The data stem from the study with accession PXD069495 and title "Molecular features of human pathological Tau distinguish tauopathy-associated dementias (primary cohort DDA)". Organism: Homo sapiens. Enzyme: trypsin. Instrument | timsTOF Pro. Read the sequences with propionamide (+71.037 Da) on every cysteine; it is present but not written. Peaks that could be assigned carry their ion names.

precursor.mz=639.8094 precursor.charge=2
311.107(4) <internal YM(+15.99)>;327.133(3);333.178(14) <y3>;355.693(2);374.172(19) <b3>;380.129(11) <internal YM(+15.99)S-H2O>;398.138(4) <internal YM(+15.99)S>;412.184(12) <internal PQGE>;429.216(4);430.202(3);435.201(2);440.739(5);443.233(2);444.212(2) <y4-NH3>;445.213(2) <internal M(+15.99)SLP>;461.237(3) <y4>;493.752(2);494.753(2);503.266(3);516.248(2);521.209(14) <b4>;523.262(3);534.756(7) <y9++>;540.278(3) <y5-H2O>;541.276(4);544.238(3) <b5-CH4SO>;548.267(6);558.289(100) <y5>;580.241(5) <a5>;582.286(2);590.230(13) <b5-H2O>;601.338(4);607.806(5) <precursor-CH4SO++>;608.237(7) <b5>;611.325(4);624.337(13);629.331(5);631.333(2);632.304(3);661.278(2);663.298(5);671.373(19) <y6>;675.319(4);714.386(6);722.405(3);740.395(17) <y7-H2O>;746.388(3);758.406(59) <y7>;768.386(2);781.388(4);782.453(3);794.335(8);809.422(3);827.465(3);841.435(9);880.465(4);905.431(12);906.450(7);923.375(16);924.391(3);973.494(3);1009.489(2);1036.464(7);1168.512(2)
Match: (-17.03)-QVYM(+15.99)SLPQGEK
Conf.: near certain
Other candidates: none
Calculated monoisotopic mass: 1277.5962 Da | Error: +6.3 ppm | Explained intensity: 63% | Bonds covered: 7 of 10 | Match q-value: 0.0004
Probably co-isolated: LMIEMDGTENK/2 at m/z 640.81, with y5 548.267, y6 663.298, y7 794.335, y8 923.375, y9 1036.464